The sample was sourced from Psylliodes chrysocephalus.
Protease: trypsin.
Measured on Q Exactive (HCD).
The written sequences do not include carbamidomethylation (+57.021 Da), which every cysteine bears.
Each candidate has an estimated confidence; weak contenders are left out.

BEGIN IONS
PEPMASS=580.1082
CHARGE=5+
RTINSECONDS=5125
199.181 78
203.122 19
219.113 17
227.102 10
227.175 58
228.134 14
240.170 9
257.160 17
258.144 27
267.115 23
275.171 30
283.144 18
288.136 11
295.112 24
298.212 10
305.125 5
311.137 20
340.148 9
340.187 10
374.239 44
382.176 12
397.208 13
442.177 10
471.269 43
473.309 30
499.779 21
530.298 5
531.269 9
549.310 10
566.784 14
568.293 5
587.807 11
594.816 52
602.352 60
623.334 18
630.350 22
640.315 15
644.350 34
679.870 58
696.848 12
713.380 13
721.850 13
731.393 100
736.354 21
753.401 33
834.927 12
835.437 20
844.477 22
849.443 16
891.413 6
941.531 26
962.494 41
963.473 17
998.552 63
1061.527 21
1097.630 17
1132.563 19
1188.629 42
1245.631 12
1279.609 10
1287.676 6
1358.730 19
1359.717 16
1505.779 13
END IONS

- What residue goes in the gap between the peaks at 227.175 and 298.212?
  Difference 71.037, in line with alanine (A) (residue mass 71.037).

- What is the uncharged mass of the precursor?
  It is 2895.505 Da, since (m/z − 1.00728) × 5 gives that value.

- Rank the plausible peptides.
  ILAGELDHLPEVAFYMVGPIEEVVQK
How sure: 0.99

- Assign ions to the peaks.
  275.171: y2; 374.239: y3; 473.309: y4; 602.352: y5; 731.393: y6; 844.477: y7; 941.531: y8; 471.269: y8++; 998.552: y9; 499.779: y9++; 1097.630: y10; 549.310: y10++; 227.175: b2; 298.212: b3; 849.443: b8; 530.298: b10++; 1188.629: b11; 594.816: b11++; 644.350: b12++; 1358.730: b13; 679.870: b13++; 753.401: b14++; 834.927: b15++; 257.160: y2-H2O; 258.144: y2-NH3; 713.380: y6-H2O; 199.181: a2; 219.113: int. AF; 227.102: int. PE; 228.134: int. VQ; 267.115: int. YM-CO; 283.144: int. FY-CO; 288.136: int. MVG; 295.112: int. YM; 311.137: int. FY; 340.187: int. LPE; 382.176: int. AFY; 397.208: int. PEVA; 442.177: int. FYM

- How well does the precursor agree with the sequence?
  That is an error of -1.6 ppm, since the calculated m/z is 580.1091.

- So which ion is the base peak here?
  You are looking at y6 at m/z 731.393, which corresponds to the last 6 residues (EEVVQK), charge 1+.